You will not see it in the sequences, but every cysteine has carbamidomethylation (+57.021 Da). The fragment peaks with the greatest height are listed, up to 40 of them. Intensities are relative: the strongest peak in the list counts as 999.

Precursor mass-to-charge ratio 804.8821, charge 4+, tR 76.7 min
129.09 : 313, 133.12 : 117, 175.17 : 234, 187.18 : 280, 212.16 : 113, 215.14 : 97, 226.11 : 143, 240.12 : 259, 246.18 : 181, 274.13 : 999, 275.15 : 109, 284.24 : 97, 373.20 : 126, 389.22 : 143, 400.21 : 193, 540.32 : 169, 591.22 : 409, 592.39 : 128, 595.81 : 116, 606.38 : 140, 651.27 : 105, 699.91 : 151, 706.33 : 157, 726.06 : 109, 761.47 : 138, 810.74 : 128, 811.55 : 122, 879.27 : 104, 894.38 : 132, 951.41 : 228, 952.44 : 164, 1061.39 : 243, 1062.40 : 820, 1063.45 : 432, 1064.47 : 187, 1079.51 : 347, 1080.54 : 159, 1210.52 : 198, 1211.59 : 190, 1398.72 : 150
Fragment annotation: y_1 +R (175.17), y_2 +V (274.13), y_3 +D (389.22), y_5 +SD (591.22), y_6 +N[+0.9840] (706.33), y_8 +ST (894.38), y_10 +PA (1062.40), y_11 2+ +K (595.81), y_13 2+ +ME (726.06), y_14 2+ +A (761.47), y_15 2+ +V (810.74), b_2 +DV (215.14), b_8 (951.41), b_9 +Q (1079.51), b_9 2+ (540.32), b_10 +M (1210.52), y_5 isotope (592.39), b_8 isotope (952.44), y_10 isotope (1063.45), b_9 isotope (1080.54), b_10 isotope (1211.59)
Suggested sequence: DVMQNHLLQMLCLVAMEKPASTN[+0.9840]SDDVR
Certainty: almost certain
Modified residues: deamidation on N23
Error: -2.8 ppm
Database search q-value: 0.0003
Precursor neutral mass: 3215.499 Da
Residues the ladder does not order: D1-V2, M3-L8, L11-L13, M16-E17, P19-A20, S21-T22, S24-D25

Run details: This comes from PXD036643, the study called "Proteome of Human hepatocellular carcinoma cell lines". This sample is of Homo sapiens origin. Conditions of this sample: run type: fraction series; strain: HCCLM3; material: cultured cells; health: hepatocellular carcinoma; medium: DMEM with 10% fetal bovine serum; extract: whole-cell lysate tryptic peptides, high-pH reversed-phase fractionated; fraction: 1. Cleaved with trypsin. Instrument = Q Exactive HF; fragmentation = HCD. Fragment tolerance: 0.5 m/z.